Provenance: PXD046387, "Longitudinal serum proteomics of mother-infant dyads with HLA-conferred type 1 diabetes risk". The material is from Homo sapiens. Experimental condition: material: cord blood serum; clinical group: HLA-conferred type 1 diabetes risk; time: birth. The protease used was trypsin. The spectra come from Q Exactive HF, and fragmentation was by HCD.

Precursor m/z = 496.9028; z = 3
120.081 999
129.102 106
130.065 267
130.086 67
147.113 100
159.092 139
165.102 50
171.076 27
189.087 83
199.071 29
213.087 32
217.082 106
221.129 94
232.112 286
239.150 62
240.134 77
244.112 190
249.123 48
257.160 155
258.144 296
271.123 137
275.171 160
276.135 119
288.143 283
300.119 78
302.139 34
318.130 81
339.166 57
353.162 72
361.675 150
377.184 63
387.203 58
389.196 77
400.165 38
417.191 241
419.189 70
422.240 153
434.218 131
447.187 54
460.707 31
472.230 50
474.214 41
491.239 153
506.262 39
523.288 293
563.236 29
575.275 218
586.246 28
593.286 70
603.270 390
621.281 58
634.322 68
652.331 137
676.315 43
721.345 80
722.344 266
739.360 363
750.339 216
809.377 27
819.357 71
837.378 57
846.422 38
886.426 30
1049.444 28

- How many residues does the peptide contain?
  It contains 11 residues.

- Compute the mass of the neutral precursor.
  It comes to 1487.687 Da, via (m/z − 1.00728) × 3.

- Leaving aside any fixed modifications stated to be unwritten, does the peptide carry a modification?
  No reportable modification.

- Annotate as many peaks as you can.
  - y1, 147.113
- y2, 275.171
- y3, 422.240
- y4, 523.288
- y5, 652.331
- y6, 739.360
- y7, 886.426
- b3, 417.191
- b4, 603.270
- b4²⁺, 302.139
- b5, 750.339
- b6, 837.378
- b6²⁺, 419.189
- y1-H2O, 129.102
- y1-NH3, 130.086
- y2-H2O, 257.160
- y2-NH3, 258.144
- y4-NH3, 506.262
- y5-H2O, 634.322
- y6-H2O, 721.345
- y6-NH3²⁺, 361.675
- b2-NH3, 271.123
- b3-NH3, 400.165
- b4-NH3, 586.246
- b6-H2O, 819.357
- b8-H2O, 1049.444
- a3, 389.196
- a4, 575.275
- a5, 722.344
- a6, 809.377
- internal-SE-CO, 189.087
- internal-SE-H2O, 199.071
- internal-SE, 217.082
- internal-TF-CO, 221.129
- internal-TF, 249.123
- internal-FQ, 276.135
- internal-SET-H2O, 300.119
- internal-SET, 318.130
- internal-TFQ, 377.184
- internal-REW, 472.230
- Imm-F, 120.081
- Imm-W, 159.092

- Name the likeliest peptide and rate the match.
  MREWFSETFQK, 0.99